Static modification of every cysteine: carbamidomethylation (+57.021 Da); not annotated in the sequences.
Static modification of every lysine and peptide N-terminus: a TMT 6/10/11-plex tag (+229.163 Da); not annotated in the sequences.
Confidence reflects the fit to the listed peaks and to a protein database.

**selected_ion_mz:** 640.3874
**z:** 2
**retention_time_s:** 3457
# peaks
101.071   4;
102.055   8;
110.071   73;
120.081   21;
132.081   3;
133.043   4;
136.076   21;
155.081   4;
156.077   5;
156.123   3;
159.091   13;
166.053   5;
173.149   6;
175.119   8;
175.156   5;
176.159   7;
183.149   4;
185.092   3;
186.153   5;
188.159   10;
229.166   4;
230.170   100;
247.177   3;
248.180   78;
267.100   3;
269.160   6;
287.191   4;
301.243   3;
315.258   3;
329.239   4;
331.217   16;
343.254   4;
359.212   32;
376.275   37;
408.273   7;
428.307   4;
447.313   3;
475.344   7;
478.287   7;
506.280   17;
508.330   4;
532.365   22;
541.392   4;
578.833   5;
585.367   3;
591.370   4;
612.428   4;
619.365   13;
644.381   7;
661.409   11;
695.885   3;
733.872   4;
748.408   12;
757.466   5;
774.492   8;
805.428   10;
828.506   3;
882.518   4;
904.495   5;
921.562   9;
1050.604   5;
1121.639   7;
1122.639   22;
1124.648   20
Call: EFLEGVK
ID confidence: high, 99%
Modifications: only the fixed ones
Formula: C54[13C]8H100N10[15N]2O16
Precursor error: +1.0 ppm
Matched intensity: 47%
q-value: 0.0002
Protein match: Core histone macro-H2A (MACROH2A2, I3JRI9)
Residues: 247-253
Taxon: Oreochromis niloticus
Measured neutral mass: 1278.760 Da
Peak identities: 102.055 imm. E, 120.081 imm. F, 230.170 cleaved tag, 331.217 a1, 359.212 b1, 376.275 y1, 475.344 y2, 478.287 a2, 506.280 b2, 532.365 y3, 591.370 a3, 619.365 b3, 644.381 y4-NH3, 661.409 y4, 748.408 b4, 757.466 y5-NH3, 774.492 y5, 805.428 b5, 904.495 b6, 921.562 y6

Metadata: The material is from Oreochromis niloticus niloticus. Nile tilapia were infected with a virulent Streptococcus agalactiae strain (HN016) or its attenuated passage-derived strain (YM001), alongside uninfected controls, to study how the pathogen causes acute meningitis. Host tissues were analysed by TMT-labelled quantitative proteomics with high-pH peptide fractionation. Enzymatic digestion was performed using trypsin. Which instrument and fragmentation? Q Exactive and HCD.